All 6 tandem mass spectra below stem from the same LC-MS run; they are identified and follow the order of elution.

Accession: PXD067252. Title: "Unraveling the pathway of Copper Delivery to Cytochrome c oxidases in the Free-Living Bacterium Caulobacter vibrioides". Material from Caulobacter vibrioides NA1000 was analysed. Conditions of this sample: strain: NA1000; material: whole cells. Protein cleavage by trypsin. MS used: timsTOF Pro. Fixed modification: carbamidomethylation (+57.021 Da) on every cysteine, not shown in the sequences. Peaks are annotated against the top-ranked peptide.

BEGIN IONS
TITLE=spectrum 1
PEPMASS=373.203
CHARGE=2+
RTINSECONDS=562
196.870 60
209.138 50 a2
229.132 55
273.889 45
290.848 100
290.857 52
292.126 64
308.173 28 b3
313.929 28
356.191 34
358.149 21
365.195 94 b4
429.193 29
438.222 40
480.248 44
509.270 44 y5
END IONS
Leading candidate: HVAGYAK (prob. 0.95)
Modified residues: none | Molecular formula: C34H52N10O9 | Theoretical neutral mass: 744.3919 Da | Observed mass: 744.391 Da

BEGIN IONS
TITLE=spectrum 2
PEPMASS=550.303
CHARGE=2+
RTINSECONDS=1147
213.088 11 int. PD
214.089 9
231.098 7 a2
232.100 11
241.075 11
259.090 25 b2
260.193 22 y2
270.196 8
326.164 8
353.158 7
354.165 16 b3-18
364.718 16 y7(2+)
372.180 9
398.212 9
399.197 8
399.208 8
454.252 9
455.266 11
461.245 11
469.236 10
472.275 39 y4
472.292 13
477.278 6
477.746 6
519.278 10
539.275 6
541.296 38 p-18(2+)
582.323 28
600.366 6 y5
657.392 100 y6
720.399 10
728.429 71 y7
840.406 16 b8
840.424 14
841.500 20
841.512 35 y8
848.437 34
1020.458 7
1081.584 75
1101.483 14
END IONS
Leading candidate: EEIAGKPDLK (prob. 0.99)
Modified residues: none | Molecular formula: C48H82N12O17 | Theoretical neutral mass: 1098.5921 Da | Observed mass: 1098.591 Da

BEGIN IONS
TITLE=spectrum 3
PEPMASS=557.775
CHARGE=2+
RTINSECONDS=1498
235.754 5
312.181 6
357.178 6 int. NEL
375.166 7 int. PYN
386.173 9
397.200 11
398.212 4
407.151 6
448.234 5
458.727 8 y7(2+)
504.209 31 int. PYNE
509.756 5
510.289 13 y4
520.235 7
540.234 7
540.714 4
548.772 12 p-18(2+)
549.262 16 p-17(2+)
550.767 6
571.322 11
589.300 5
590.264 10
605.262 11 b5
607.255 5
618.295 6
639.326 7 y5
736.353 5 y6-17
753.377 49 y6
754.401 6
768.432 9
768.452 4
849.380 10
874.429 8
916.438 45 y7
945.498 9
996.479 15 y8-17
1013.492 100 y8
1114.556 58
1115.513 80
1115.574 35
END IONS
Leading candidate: TPYNELSYK (prob. 0.99)
Modified residues: none | Molecular formula: C51H75N11O17 | Theoretical neutral mass: 1113.5342 Da | Observed mass: 1113.535 Da

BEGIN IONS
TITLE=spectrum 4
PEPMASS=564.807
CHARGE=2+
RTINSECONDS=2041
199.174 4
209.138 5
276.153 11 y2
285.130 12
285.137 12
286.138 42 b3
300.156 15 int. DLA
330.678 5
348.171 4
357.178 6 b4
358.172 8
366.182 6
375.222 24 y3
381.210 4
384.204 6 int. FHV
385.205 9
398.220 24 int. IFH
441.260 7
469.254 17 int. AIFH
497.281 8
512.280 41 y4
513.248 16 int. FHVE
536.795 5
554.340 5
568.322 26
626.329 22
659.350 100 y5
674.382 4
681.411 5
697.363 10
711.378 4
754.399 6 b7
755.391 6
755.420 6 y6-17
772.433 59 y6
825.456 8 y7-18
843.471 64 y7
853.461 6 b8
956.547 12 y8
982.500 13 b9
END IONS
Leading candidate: GDLAIFHVEK (prob. 0.99)
Modified residues: none | Molecular formula: C52H81N13O15 | Theoretical neutral mass: 1127.5975 Da | Observed mass: 1127.599 Da

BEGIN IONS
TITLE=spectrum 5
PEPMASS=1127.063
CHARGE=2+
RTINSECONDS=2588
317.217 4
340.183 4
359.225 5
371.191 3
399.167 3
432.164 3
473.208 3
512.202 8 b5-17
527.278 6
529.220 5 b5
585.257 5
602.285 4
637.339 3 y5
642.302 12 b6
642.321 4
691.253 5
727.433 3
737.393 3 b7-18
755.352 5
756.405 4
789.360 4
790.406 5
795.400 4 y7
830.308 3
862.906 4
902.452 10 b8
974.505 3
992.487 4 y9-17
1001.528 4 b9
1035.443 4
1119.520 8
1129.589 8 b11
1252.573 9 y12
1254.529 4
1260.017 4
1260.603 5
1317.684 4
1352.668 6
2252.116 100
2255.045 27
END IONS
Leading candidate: LDNGEILFVGADVDASEAYVR (prob. 0.90)
Modified residues: none | Molecular formula: C99H153N25O35 | Theoretical neutral mass: 2252.0961 Da | Observed mass: 2252.111 Da

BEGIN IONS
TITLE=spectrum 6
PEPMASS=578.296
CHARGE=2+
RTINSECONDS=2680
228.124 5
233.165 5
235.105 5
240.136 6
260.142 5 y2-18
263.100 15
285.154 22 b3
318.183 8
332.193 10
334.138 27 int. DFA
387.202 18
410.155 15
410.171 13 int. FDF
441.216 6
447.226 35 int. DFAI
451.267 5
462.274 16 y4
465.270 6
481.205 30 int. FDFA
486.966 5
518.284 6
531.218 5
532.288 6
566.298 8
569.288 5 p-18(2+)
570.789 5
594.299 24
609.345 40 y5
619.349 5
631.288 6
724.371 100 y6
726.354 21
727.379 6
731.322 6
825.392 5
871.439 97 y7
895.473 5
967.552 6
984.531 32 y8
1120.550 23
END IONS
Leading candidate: GNLFDFAIMK (prob. 0.99)
Modified residues: none | Molecular formula: C54H82N12O14S | Theoretical neutral mass: 1154.5794 Da | Observed mass: 1154.577 Da